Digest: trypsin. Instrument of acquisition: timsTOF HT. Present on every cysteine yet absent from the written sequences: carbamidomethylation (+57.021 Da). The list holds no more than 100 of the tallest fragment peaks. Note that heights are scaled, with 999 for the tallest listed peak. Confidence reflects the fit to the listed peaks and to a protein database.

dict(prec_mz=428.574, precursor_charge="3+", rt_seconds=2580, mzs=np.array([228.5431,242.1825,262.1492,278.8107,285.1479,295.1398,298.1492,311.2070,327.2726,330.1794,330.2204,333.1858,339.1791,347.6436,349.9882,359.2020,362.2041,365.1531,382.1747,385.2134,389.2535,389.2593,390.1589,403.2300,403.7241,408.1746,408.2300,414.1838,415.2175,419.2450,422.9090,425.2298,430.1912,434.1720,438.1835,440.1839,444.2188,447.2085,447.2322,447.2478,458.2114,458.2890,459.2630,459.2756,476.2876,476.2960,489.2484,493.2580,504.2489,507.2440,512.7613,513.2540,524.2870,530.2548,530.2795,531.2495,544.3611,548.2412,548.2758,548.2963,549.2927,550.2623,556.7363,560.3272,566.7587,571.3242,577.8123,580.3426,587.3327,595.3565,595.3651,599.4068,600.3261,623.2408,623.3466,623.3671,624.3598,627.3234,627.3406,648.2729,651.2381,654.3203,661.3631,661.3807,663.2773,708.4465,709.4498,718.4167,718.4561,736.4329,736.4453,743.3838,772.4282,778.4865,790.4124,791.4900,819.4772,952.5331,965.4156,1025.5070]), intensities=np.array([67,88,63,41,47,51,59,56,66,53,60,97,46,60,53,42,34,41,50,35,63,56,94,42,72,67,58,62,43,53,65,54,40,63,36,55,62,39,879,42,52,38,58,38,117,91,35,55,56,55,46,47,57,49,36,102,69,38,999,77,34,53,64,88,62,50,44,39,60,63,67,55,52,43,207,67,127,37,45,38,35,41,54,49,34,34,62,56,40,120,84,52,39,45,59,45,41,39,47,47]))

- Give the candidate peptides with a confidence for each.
  KLSFFLTNASR [99%]

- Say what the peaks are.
  y2+ (262.1492), y3+ (333.1858), y4+ (447.2322), y5+ (548.2758), y6+ (661.3631), b2+ (242.1825), b4+ (476.2876), b5+ (623.3466), b6+ (736.4453), b7++ (419.2450), y5-NH3+ (531.2495), y7-H2O+ (790.4124), y9-NH3+ (1025.5070), y9-H2O++ (512.7613), y9-NH3++ (513.2540), b3-H2O+ (311.2070), b4-NH3+ (459.2630), b6-H2O+ (718.4167), b7-H2O+ (819.4772), a5+ (595.3565), internal FLT (362.2041), internal SFF (382.1747)

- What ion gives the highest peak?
  m/z 548.2758 represents y5+, namely the last 5 residues (TNASR), charge 1+.

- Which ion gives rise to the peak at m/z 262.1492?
  m/z 262.1492 is y2+: the last 2 residues (SR), charge 1+.

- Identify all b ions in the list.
  b2, b4, b5, b6 and b7.

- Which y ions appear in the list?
  y2, y3, y4, y5 and y6.